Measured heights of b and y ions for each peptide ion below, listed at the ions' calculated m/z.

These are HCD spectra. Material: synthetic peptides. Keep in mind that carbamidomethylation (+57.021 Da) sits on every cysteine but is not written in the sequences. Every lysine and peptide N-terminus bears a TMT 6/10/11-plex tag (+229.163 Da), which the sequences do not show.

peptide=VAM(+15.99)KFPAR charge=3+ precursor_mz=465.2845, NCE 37
• 175.1190(999) y(1)
• 246.1561(20) y(2)
• 329.2386(210) b(1)
• 343.2088(130) y(3)
• 400.2757(130) b(2)
• 424.2712(180) y(5)++
• 452.7881(210) b(4)++
• 490.2773(80) y(4)
• 526.3224(110) b(5)++
• 533.3074(30) y(7)++
• 547.3112(20) b(3)
• 574.8488(20) b(6)++
• 610.3673(50) b(7)++

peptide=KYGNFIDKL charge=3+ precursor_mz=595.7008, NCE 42
• 132.1019(30) y(1)
• 294.2177(170) b(1)++
• 375.7494(100) b(2)++
• 404.2601(140) b(3)++
• 461.2816(799) b(4)++
• 489.3598(999) y(2)
• 534.8157(450) b(5)++
• 587.4281(160) b(1)
• 591.3578(140) b(6)++
• 604.3867(509) y(3)
• 648.8713(609) b(7)++
• 717.4708(220) y(4)
• 807.5129(60) b(3)
• 864.5392(110) y(5)
• 921.5558(180) b(4)
• 978.5822(40) y(6)
• 1035.6036(110) y(7)
• 1068.6243(100) b(5)
• 1181.7083(50) b(6)
• 1198.6670(90) y(8)
• 1296.7352(90) b(7)

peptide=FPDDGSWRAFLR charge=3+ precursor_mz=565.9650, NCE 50
• 175.1190(999) y(1)
• 288.2030(110) y(2)
• 331.7085(10) y(5)++
• 377.2386(799) b(1)
• 424.7481(30) y(6)++
• 435.2714(140) y(3)
• 468.2641(10) y(7)++
• 474.2914(20) b(2)
• 496.7749(150) y(8)++
• 506.3085(410) y(4)
• 554.2883(30) y(9)++
• 589.3184(320) b(3)
• 595.7932(50) b(8)++
• 660.3282(30) y(11)++
• 704.3453(230) b(4)
• 761.3668(90) b(5)
• 848.3987(60) b(6)
• 1034.4780(10) b(7)

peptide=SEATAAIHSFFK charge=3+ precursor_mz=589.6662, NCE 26
• 376.2757(300) y(1)
• 447.7554(709) y(5)++
• 504.2974(90) y(6)++
• 505.7770(779) b(8)++
• 517.2819(30) b(3)
• 523.3442(430) y(2)
• 549.2931(689) b(9)++
• 622.8273(160) b(10)++
• 661.3770(40) y(10)++
• 670.4125(549) y(3)
• 689.3668(90) b(5)
• 696.3615(150) b(11)++
• 757.4446(999) y(4)
• 760.4039(490) b(6)
• 873.4879(719) b(7)
• 894.5035(220) y(5)

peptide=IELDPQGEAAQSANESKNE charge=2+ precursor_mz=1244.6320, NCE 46
• 343.2543(609) b(1)
• 472.2969(999) b(2)
• 585.3809(190) b(3)
• 619.3613(80) y(3)
• 700.4079(849) b(4)
• 706.3933(120) y(4)
• 835.4359(40) y(5)
• 925.5192(30) b(6)
• 949.4788(30) y(6)
• 982.5406(20) b(7)
• 1020.5159(10) y(7)
• 1107.5480(10) y(8)
• 1111.5833(30) b(8)
• 1182.6204(20) b(9)

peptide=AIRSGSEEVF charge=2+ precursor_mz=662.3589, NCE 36
• 166.0863(200) y(1)
• 265.1547(80) y(2)
• 301.2073(100) b(1)
• 357.7266(20) b(5)++
• 401.2426(20) b(6)++
• 414.2914(320) b(2)
• 465.7639(250) b(7)++
• 530.2852(999) b(8)++
• 570.3925(20) b(3)
• 579.8195(230) b(9)++
• 910.4265(20) y(8)
• 930.5206(40) b(7)
• 1023.5106(20) y(9)
• 1059.5632(100) b(8)

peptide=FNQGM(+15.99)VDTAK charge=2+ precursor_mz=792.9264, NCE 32
• 376.2757(400) y(1)
• 377.2386(400) b(1)
• 447.3128(333) y(2)
• 491.2816(333) b(2)
• 548.3605(999) y(3)
• 619.3401(266) b(3)
• 663.3875(266) y(4)
• 676.3616(200) b(4)
• 762.4559(200) y(5)
• 823.3970(67) b(5)
• 966.5128(67) y(7)
• 1037.4923(200) b(7)
• 1208.6143(133) y(9)
• 1209.5771(67) b(9)

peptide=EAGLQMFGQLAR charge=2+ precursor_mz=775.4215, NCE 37
• 175.1190(779) y(1)
• 246.1561(90) y(2)
• 359.2128(739) b(1)
• 430.2499(360) b(2)
• 487.2714(460) b(3)
• 544.3202(180) y(5)
• 600.3555(430) b(4)
• 691.3886(190) y(6)
• 728.4140(959) b(5)
• 822.4291(230) y(7)
• 859.4545(679) b(6)
• 950.4877(270) y(8)
• 1006.5229(240) b(7)
• 1063.5444(370) b(8)
• 1120.5931(420) y(10)
• 1191.6302(999) y(11)
• 1304.6870(80) b(10)
• 1375.7241(210) b(11)

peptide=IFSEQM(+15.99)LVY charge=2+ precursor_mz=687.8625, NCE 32
• 182.0812(183) y(1)
• 281.1496(67) y(2)
• 343.2543(133) b(1)
• 490.3227(200) b(2)
• 577.3547(216) b(3)
• 706.3973(366) b(4)
• 834.4559(982) b(5)
• 981.4913(999) b(6)
• 1094.5753(366) b(7)
• 1193.6438(67) b(8)

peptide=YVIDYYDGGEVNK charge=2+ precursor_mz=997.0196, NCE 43
• 376.2757(240) y(1)
• 393.2336(999) b(1)
• 490.3187(230) y(2)
• 492.3019(529) b(2)
• 589.3871(130) y(3)
• 605.3860(120) b(3)
• 718.4297(30) y(4)
• 720.4130(579) b(4)
• 775.4511(20) y(5)
• 832.4726(160) y(6)
• 883.4763(90) b(5)
• 947.4995(40) y(7)
• 1046.5397(20) b(6)
• 1110.5629(40) y(8)
• 1161.5665(60) b(7)
• 1273.6262(30) y(9)
• 1275.6095(20) b(9)
• 1404.6521(20) b(10)

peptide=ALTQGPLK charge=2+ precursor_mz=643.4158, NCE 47
• 301.2073(999) b(1)
• 376.2757(490) y(1)
• 414.2914(430) b(2)
• 489.3598(40) y(2)
• 515.3391(220) b(3)
• 586.4125(180) y(3)
• 643.4340(350) y(4)
• 700.4191(130) b(5)
• 771.4926(40) y(5)
• 797.4719(10) b(6)
• 872.5403(40) y(6)
• 910.5559(10) b(7)
• 985.6243(20) y(7)

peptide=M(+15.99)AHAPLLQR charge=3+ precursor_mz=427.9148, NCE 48
• 175.1190(999) y(1)
• 293.1544(240) b(3)++
• 303.1775(200) y(2)
• 377.2056(719) b(1)
• 416.2616(400) y(3)
• 448.2427(400) b(2)
• 529.3456(360) y(4)
• 585.3016(40) b(3)
• 626.3984(320) y(5)
• 697.4355(40) y(6)

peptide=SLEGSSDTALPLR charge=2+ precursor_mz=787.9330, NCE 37
• 175.1190(629) y(1)
• 288.2030(30) y(2)
• 317.2022(519) b(1)
• 385.2558(380) y(3)
• 430.2863(250) b(2)
• 498.3398(100) y(4)
• 559.3289(400) b(3)
• 569.3770(100) y(5)
• 616.3503(130) b(4)
• 670.4246(999) y(6)
• 703.3824(150) b(5)
• 785.4516(50) y(7)
• 790.4144(80) b(6)
• 872.4836(60) y(8)
• 905.4413(529) b(7)
• 959.5156(60) y(9)
• 1006.4890(200) b(8)
• 1016.5371(330) y(10)
• 1077.5261(370) b(9)
• 1145.5797(170) y(11)
• 1190.6102(220) b(10)
• 1258.6637(130) y(12)
• 1287.6630(20) b(11)
• 1400.7471(80) b(12)

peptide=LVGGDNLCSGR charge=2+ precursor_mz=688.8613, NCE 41
• 175.1190(500) y(1)
• 232.1404(120) y(2)
• 319.1725(170) y(3)
• 343.2543(919) b(1)
• 442.3227(340) b(2)
• 479.2031(130) y(4)
• 499.3441(180) b(3)
• 556.3656(130) b(4)
• 592.2872(140) y(5)
• 671.3926(609) b(5)
• 706.3301(999) y(6)
• 785.4355(719) b(6)
• 821.3571(50) y(7)
• 878.3785(70) y(8)
• 898.5195(140) b(7)
• 935.4000(330) y(9)
• 1034.4684(380) y(10)
• 1058.5502(30) b(8)